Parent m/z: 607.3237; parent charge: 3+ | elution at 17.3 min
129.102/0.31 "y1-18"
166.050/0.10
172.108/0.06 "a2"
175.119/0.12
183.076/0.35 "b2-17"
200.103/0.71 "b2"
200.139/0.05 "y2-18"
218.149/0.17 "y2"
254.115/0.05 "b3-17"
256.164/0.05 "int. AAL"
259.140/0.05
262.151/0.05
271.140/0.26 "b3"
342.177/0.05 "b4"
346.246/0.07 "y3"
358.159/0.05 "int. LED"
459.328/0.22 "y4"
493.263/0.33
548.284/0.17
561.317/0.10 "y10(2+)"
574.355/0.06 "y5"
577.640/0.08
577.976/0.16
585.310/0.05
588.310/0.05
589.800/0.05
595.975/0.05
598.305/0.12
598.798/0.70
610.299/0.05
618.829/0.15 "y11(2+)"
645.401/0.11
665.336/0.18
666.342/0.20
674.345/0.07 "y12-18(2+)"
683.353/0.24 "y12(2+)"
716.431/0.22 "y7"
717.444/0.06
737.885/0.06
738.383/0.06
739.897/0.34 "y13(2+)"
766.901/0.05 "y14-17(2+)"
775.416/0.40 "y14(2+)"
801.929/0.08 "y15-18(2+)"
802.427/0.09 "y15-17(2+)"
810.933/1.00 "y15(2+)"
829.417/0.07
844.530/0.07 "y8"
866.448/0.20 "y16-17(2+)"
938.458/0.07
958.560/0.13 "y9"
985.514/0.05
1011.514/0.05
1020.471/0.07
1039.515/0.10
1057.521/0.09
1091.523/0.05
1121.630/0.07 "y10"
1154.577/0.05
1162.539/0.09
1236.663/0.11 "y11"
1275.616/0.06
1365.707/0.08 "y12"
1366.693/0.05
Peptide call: AQAALEDYNKAADLKAK
ID confidence: very high
Modified residues: none
Formula: C79H130N22O27
Theoretical neutral mass: 1818.9476 Da
Matched intensity: 62%
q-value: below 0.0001
Source protein: GreA/GreB family elongation factor (Amuc_0531, B2UNZ9)
Location: 170-186
Observed mass: 1818.949 Da
Residues the ladder does not order: A1-Q2, A16-K17

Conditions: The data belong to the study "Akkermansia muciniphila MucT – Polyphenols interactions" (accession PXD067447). Sample: Akkermansia muciniphila ATCC BAA-835. Recorded for this sample: strain: MucT (ATCC BAA-835); material: cells; medium: basal medium; treatment: vehicle control; time: 12 h. Digestion of the proteins employed trypsin. The measurements used Orbitrap Exploris 480 as the mass spectrometer and HCD for fragmentation.